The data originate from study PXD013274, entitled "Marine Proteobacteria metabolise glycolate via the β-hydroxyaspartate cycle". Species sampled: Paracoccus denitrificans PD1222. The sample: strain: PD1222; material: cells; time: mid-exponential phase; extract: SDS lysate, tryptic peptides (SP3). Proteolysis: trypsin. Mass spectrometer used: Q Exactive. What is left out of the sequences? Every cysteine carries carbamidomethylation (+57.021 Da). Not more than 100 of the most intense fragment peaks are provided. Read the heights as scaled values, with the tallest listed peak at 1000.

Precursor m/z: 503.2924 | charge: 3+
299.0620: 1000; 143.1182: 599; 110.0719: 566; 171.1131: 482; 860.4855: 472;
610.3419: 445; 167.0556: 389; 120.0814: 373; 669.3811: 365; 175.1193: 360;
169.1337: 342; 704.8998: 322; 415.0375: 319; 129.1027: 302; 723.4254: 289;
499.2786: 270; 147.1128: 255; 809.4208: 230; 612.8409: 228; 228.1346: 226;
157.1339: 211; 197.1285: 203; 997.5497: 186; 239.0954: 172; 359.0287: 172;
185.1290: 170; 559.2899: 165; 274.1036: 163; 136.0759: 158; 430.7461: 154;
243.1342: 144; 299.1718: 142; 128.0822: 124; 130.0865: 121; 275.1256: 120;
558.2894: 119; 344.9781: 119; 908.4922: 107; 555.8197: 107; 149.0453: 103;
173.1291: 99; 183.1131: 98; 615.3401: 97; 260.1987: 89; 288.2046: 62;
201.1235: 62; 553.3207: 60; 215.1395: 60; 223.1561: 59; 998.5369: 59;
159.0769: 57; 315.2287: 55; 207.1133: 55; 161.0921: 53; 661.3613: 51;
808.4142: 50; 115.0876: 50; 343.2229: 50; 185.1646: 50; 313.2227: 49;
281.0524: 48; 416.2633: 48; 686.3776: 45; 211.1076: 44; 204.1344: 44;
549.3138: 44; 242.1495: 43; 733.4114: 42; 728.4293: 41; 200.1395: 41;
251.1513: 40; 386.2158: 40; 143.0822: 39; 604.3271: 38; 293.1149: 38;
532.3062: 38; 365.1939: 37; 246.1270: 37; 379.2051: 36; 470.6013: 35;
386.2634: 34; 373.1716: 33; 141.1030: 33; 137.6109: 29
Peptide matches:
* VALNIHHLGHQIR (prob. 99%)
Molecular formula: C67H110N24O16 | Calculated monoisotopic mass: 1506.8532 Da | Error: +1.5 ppm | Share of listed intensity explained: 40% | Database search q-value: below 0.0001 | Protein match: Nucleotidyl transferase (Pden_2796, A1B5T6) | Stretches of unproven order: none
Fragment assignments: a2 at 143.1182 | imm(H) at 110.0719 | b2 at 171.1131 | y7 at 860.4855 | y5 at 610.3419 | y11²⁺ at 669.3811 | y1 at 175.1193 | y12²⁺ at 704.8998 | y6 at 723.4254 | y8²⁺ at 499.2786 | y10²⁺ at 612.8409 | y8 at 997.5497 | y7²⁺ at 430.7461 | internal ALN at 299.1718 | y9²⁺ at 555.8197 | y2 at 288.2046 | y4 at 553.3207 | y3 at 416.2633 | y10-NH3²⁺ at 604.3271 | internal NIH at 365.1939